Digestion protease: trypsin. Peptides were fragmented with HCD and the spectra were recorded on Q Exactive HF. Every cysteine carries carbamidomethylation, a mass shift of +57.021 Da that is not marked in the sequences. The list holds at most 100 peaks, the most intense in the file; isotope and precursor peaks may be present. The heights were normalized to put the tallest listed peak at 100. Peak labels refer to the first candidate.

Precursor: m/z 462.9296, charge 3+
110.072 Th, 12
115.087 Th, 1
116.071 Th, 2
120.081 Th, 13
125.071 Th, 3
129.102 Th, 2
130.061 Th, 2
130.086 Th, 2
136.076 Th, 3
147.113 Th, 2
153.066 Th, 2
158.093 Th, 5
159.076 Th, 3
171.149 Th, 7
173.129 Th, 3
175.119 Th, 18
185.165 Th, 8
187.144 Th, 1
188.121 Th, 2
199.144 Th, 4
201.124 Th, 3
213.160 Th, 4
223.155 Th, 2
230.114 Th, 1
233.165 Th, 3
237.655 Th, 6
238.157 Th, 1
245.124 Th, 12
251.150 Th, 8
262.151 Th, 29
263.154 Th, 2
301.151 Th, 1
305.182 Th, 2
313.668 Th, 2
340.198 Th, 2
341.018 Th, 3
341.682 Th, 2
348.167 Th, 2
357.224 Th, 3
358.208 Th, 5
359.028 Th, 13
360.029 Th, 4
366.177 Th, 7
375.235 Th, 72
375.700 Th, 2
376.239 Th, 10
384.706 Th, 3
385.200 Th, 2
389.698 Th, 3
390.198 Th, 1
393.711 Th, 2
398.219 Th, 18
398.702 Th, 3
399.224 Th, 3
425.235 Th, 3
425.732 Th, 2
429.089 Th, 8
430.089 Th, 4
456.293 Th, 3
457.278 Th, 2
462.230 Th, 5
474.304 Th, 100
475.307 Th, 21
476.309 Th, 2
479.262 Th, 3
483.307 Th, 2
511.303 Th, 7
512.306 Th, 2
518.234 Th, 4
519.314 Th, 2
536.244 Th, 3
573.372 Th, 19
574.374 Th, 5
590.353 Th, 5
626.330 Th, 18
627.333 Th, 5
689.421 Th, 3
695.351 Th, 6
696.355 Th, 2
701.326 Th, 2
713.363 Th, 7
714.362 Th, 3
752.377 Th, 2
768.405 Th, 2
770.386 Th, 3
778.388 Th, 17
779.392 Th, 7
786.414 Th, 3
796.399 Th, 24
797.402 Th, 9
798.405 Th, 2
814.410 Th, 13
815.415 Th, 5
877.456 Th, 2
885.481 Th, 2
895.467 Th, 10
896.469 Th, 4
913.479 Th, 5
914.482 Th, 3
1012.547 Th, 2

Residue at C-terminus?
Arginine [R].

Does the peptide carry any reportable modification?
No, none to report.

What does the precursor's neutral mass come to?
Applying (m/z − 1.00728) × 3 yields 1385.767 Da.

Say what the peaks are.
immonium H 110.07 | immonium F 120.08 | y1-NH3 158.09 | int VV-CO 171.15 | int TV-CO 173.13 | y1 175.12 | int VL-CO 185.17 | y3++ 188.12 | int VV 199.14 | int TV 201.12 | int VL 213.16 | int LH-CO 223.16 | a2 233.17 | y4++ 237.66 | y4++ iso1 238.16 | y2-NH3 245.12 | int LH 251.15 | y2 262.15 | y2 iso1 263.15 | b5++ 313.67 | y3-H2O 357.22 | y3-NH3 358.21 | int HLD 366.18 | y3 375.24 | y3 iso1 376.24 | b3 398.22 | b7-H2O++ 398.70 | b3 iso1 399.22 | y4-H2O 456.29 | y4-NH3 457.28 | y4 474.30 | y4 iso1 475.31 | y4 iso2 476.31 | int LHLD 479.26 | a4 483.31 | b4 511.30 | b4 iso1 512.31 | y5 573.37 | y5 iso1 574.37 | b5 626.33 | b5 iso1 627.33 | b6-H2O 695.35 | b6-H2O iso1 696.36 | b6 713.36 | b6 iso1 714.36 | a7 786.41 | b7-H2O 796.40 | b7-H2O iso1 797.40 | b7-H2O iso2 798.41 | b7 814.41 | b7 iso1 815.42 | a8 885.48 | b8-H2O 895.47 | b8-H2O iso1 896.47 | b8 913.48 | b8 iso1 914.48 | b9 1012.55

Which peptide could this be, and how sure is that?
* FLHLDSTVVLSR (prob. 99%)

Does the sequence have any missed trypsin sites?
Missed cleavages: none.

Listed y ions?
y1, y2, y3, y4 and y5.

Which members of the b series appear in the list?
b3, b4, b5, b6, b7, b8 and b9.

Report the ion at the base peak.
The ion y4 accounts for m/z 474.304: the last 4 residues (VLSR), charge 1+.